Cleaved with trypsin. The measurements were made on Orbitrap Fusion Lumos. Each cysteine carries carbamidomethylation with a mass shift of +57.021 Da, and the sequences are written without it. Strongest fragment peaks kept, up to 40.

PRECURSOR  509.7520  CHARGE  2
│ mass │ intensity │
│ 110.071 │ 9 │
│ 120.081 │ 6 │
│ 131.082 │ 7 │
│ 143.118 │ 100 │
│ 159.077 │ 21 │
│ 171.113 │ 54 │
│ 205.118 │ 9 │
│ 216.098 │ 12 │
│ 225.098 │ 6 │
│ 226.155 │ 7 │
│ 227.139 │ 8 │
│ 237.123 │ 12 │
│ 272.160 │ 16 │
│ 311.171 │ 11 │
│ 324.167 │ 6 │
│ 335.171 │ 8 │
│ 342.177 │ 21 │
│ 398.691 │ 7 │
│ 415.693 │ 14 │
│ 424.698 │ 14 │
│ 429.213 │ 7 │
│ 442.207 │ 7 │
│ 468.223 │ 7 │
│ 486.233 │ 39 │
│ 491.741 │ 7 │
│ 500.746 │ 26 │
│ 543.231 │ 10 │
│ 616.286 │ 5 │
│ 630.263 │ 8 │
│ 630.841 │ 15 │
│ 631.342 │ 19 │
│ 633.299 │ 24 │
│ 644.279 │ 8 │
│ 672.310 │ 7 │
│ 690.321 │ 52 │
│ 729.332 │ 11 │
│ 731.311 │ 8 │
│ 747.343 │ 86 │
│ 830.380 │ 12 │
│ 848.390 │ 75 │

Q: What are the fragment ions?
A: 205.118 (y(2)); 342.177 (y(3)); 429.213 (y(4)); 486.233 (y(5)); 633.299 (y(6)); 690.321 (y(7)); 747.343 (y(8)); 848.390 (y(9)); 424.698 (y(9)^2); 171.113 (b(2)); 272.160 (b(3)); 324.167 (y(3)-H2O); 468.223 (y(5)-H2O); 672.310 (y(7)-H2O); 729.332 (y(8)-H2O); 830.380 (y(9)-H2O); 415.693 (y(9)-H2O^2); 311.171 (b(4)-H2O); 398.691 (b(9)-H2O^2); 442.207 (b(10)-H2O^2); 143.118 (a(2)); 500.746 (prec-H2O^2); 131.082 (int(TG-CO)); 159.077 (int(TG)); 216.098 (int(TGG)); 225.098 (int(SH)); 110.071 (H immonium); 120.081 (F immonium)

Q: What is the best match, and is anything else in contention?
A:
#1 GLTGGFGSHSV - 0.99

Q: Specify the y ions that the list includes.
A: y2, y3, y4, y5, y6, y7, y8 and y9.

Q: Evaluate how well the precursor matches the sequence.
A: The calculated value is m/z 509.7513, and the resulting error is +1.5 ppm.

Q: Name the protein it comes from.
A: Keratin, type II cuticular Hb3 (KRT83, P78385), residues 45 to 55; number of other genes with the same peptide: 2.

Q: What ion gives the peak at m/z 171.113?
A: m/z 171.113 is due to b(2), that is, the first 2 residues (GL), charge 1+.